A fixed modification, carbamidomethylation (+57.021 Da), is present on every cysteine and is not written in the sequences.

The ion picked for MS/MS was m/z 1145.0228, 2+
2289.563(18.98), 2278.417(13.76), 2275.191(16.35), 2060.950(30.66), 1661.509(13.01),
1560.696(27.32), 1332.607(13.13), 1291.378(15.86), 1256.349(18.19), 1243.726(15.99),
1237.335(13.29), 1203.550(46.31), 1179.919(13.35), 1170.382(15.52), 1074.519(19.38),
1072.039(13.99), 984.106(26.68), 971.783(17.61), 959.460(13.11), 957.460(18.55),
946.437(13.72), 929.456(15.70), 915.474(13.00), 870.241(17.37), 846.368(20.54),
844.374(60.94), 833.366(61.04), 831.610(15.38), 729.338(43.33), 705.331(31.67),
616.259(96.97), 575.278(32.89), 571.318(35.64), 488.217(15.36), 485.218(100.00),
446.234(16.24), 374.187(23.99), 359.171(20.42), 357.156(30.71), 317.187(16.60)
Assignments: 317.19 (y3); 446.23 (y4); 575.28 (y5); 833.37 (y7); 946.44 (y8); 1074.52 (y9); 1203.55 (y10); 1332.61 (y11); 1560.70 (y13); 2060.95 (y17); 357.16 (b3); 485.22 (b4); 616.26 (b5); 729.34 (b6); 844.37 (b7); 957.46 (b8); 929.46 (a8); 488.22 (internal QMLD)
Call: [Delta:H(2)C(2)]-MAQQMLDLEEQLEEEEAAR (90%)
Modified residues: an acetaldehyde adduct on the N-terminus
Theoretical neutral mass: 2288.0301 Da
Intensity explained: 62%
Backbone bonds with an ion: 14 of 18
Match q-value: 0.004
Protein: Myosin-11 (MYH11, P35749)
Taxon: Homo sapiens
Precursor neutral mass: 2288.031 Da
Order not fixed by the main ion series: M1-A2, A17-R19

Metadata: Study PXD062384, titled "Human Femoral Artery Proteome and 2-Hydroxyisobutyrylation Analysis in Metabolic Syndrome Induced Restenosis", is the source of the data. The sample was obtained from Homo sapiens. Digest: trypsin. Note that the instrument was timsTOF Pro. The peak lists were processed by MaxQuant, which moves fragments of known charge to their 1+ m/z.